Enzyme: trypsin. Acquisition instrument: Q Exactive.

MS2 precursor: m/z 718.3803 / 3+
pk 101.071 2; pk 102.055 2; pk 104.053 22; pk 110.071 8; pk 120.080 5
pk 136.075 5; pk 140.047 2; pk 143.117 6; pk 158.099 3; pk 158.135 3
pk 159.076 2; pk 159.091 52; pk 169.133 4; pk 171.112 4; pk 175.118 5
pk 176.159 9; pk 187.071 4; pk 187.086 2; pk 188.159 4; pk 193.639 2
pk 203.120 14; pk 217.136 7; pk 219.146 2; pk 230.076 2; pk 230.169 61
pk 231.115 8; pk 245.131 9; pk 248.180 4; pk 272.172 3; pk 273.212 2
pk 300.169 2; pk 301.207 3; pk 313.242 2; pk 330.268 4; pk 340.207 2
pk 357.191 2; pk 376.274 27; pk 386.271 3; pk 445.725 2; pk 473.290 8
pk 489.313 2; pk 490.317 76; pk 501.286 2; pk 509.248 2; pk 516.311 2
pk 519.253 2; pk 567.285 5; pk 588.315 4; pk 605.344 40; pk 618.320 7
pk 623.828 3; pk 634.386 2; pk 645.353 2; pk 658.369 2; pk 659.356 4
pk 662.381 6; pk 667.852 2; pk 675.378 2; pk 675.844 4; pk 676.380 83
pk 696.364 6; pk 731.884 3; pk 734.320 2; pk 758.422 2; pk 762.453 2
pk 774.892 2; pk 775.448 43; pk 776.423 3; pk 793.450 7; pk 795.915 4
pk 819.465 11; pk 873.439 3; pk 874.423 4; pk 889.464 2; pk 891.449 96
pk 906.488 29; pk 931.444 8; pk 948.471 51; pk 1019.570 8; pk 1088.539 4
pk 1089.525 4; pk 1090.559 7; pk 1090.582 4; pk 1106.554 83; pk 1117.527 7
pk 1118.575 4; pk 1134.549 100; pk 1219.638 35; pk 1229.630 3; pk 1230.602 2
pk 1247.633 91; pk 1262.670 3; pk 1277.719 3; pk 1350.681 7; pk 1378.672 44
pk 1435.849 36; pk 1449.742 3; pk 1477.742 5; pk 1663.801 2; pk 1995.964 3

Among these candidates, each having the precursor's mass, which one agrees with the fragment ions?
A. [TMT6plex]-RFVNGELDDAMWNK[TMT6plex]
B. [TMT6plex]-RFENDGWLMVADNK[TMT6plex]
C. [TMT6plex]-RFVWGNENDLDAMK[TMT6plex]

Option B.

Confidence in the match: confident
Matched peaks:
102.055,imm(E)
104.053,imm(M)
120.080,imm(F)
143.117,internal-VA-CO
159.076,internal-AD-CO
159.091,imm(W)
171.112,internal-VA
187.071,internal-AD
193.639,b1(2+)
203.120,internal-MV-CO
217.136,internal-LM-CO
230.076,internal-ND
230.169,tag ion
231.115,internal-MV
245.131,internal-LM
300.169,internal-WL
357.191,internal-GWL
376.274,y1
386.271,b1
473.290,y2-NH3
490.317,y2
501.286,y7-H2O(2+)
516.311,b2-NH3
588.315,y3-NH3
605.344,y3
634.386,a3
645.353,b3-NH3
658.369,y4-H2O
659.356,y4-NH3
662.381,b3
676.380,y4
774.892,b11(2+)
775.448,y5
776.423,b4
873.439,b5-H2O
874.423,b5-NH3
889.464,y6-NH3
891.449,b5
906.488,y6
931.444,b6-NH3
948.471,b6
1019.570,y7
1106.554,a7
1117.527,b7-NH3
1134.549,b7
1219.638,a8
1229.630,b8-H2O
1230.602,b8-NH3
1247.633,b8
1262.670,y9
1350.681,a9
1378.672,b9
1449.742,a10
1477.742,b10
1663.801,b12